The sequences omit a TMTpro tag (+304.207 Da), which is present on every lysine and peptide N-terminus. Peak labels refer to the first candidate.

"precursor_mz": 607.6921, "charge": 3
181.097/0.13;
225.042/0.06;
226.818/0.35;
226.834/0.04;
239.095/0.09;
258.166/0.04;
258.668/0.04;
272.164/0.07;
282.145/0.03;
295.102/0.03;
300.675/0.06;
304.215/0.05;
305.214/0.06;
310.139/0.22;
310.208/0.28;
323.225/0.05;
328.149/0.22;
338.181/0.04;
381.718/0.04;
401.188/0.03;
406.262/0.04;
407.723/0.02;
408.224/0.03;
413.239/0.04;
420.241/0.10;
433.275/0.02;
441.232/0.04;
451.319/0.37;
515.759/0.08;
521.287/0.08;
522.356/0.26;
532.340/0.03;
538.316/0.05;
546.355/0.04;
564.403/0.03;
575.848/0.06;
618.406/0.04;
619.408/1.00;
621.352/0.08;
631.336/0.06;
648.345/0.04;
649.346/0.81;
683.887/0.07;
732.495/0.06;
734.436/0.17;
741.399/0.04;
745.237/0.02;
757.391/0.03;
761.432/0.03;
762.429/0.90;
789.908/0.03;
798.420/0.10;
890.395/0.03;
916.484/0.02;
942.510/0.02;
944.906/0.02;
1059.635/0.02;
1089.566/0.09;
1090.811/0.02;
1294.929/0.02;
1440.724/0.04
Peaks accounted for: 451.319 (y1), 522.356 (y2), 619.408 (y3), 310.208 (y3(2+)), 732.495 (y4), 1059.635 (y7), 420.241 (b1), 521.287 (b2), 649.346 (b3), 762.429 (b4), 1089.566 (b7), 631.336 (b3-18), 621.352 (a3), 734.436 (a4), 310.139 (PTE-18 internal), 328.149 (PTE internal), 441.232 (IPTE internal), 305.214 (cleaved tag)
Sequences that fit:
  DTQIPTELPAK - almost certain, 99%
Modified residues: only the fixed ones | Bond coverage: 8 of 10 | Protein match: Tetratricopeptide repeat protein (Bd3409, Q6MHX5) | Species: Bdellovibrio bacteriovorus | Measured neutral mass: 1820.054 Da

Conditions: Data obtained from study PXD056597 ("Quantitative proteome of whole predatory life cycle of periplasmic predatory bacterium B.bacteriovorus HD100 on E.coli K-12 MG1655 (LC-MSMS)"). The biological source of the sample is Bdellovibrio bacteriovorus HD100. Sample details: strain: HD100 and K-12 MG1655; material: cell pellet; genotype: wild type; medium: Ca/HEPES buffer. Enzyme: trypsin. Instrument used: Orbitrap Fusion Lumos.